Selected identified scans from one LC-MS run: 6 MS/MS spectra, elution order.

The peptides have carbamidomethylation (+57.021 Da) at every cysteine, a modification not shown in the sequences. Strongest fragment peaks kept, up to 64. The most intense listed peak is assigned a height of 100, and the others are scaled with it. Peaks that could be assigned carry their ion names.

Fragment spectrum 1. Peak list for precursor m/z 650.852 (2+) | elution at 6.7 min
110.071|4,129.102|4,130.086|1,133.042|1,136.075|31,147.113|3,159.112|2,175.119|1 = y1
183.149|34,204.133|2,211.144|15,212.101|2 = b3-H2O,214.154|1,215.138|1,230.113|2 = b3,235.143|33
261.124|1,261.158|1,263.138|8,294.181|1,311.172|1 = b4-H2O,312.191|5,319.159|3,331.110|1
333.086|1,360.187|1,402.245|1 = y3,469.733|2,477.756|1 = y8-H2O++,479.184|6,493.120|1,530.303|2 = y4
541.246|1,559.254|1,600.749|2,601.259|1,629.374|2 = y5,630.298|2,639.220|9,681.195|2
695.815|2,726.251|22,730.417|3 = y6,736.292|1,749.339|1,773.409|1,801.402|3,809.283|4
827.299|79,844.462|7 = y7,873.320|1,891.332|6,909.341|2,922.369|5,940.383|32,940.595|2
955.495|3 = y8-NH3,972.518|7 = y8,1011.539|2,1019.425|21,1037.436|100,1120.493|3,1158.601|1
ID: AASVQNTVQNLR
Chance of being right: 0.90
Alternatives: none close
Modified residues: none; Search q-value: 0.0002

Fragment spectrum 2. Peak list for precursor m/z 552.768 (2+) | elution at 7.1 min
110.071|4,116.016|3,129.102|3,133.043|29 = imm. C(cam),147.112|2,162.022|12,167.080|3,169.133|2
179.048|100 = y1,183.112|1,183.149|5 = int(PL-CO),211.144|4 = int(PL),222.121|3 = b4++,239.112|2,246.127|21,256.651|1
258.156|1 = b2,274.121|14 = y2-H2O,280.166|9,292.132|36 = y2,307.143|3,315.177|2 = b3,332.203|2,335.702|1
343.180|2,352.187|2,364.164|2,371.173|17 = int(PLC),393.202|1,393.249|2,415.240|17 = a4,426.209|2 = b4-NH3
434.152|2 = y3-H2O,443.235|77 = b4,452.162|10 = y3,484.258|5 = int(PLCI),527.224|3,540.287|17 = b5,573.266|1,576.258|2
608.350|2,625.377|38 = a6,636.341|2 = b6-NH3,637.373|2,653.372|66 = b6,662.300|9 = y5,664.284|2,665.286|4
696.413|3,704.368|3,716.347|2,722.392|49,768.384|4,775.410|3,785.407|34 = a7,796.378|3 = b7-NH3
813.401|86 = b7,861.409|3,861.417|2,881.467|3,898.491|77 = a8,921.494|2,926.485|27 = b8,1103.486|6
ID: RTGQPLCIC
Chance of being right: 0.99
Alternatives: none close
Modified residues: only the fixed ones; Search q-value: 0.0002

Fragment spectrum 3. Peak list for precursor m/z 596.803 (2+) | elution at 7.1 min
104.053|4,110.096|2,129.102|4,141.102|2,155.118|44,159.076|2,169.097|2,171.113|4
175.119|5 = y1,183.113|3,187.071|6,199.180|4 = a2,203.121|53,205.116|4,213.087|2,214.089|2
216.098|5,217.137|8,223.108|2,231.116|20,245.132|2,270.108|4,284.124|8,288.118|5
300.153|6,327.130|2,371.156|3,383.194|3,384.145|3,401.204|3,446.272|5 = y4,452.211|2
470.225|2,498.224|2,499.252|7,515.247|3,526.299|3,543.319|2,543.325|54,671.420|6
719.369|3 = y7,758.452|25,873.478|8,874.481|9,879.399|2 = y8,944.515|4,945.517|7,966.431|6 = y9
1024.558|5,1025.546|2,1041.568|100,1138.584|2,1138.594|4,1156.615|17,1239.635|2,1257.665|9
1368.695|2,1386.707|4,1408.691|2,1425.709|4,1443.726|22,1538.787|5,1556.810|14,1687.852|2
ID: LLSCSADGTLR
Chance of being right: 0.90
Alternatives: none close
Modified residues: only the fixed ones; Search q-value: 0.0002

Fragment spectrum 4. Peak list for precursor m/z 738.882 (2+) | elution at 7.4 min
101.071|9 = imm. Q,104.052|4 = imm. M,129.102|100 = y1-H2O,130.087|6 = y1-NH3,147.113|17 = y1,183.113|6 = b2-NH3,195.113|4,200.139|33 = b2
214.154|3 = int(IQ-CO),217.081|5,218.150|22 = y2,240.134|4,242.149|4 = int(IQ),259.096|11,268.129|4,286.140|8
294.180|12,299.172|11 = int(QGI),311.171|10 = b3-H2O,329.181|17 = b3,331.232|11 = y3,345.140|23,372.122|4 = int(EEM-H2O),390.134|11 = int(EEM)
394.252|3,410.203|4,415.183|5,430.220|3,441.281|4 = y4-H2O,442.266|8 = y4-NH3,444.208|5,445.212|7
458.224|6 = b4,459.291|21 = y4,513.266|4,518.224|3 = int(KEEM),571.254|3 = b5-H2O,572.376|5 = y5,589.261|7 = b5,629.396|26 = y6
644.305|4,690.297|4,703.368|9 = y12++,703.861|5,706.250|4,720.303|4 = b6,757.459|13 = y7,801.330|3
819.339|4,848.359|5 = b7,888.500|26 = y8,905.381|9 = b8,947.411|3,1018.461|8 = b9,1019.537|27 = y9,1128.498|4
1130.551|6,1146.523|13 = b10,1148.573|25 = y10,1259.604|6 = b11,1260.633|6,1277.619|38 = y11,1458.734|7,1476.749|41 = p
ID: AKEEMMQGIQIAK
Chance of being right: 0.99
Alternatives: none close
Modified residues: none; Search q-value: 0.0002

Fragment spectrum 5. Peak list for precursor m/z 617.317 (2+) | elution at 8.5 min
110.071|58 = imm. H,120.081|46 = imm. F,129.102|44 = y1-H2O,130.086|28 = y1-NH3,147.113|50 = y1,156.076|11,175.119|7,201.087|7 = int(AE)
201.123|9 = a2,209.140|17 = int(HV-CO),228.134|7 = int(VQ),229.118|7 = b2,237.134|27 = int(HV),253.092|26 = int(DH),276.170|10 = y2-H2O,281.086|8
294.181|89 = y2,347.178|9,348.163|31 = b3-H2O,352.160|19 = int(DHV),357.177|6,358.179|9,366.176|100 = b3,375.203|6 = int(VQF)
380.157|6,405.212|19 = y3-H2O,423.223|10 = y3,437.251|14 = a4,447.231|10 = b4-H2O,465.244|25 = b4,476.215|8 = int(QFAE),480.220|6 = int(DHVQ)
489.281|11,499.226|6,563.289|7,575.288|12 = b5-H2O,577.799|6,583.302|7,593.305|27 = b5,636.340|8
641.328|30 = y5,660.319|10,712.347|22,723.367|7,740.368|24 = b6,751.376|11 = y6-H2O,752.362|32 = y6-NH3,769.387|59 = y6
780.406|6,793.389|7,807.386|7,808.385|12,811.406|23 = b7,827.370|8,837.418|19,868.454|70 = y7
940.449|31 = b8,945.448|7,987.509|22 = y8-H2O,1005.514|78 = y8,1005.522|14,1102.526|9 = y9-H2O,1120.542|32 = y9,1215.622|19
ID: LDHVQFAEFK
Chance of being right: 0.99
Alternatives: none close
Modified residues: none; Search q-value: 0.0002

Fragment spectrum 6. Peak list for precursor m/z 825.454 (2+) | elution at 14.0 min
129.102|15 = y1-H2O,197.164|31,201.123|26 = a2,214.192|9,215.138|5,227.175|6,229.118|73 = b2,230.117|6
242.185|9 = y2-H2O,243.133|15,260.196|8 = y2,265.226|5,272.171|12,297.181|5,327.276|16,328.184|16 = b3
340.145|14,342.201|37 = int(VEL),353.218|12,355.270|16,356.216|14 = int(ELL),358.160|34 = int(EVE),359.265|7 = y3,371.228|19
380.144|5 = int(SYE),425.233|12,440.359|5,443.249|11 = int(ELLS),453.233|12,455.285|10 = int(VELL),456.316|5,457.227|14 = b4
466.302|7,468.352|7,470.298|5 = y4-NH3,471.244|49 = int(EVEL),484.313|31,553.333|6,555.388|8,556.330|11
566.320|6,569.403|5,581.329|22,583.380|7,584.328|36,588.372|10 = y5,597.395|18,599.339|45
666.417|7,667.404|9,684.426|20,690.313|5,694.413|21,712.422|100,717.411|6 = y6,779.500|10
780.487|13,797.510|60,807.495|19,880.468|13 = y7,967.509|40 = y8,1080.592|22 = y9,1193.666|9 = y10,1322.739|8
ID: VEVELLSYETQVLK
Chance of being right: 0.99
Alternatives: none close
Modified residues: none; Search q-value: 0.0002

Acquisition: The data also served to build spectral libraries for DIA and PRM assays of SARS-CoV-2 proteins. Protein cleavage by trypsin. Analysis was carried out on Orbitrap Fusion Lumos.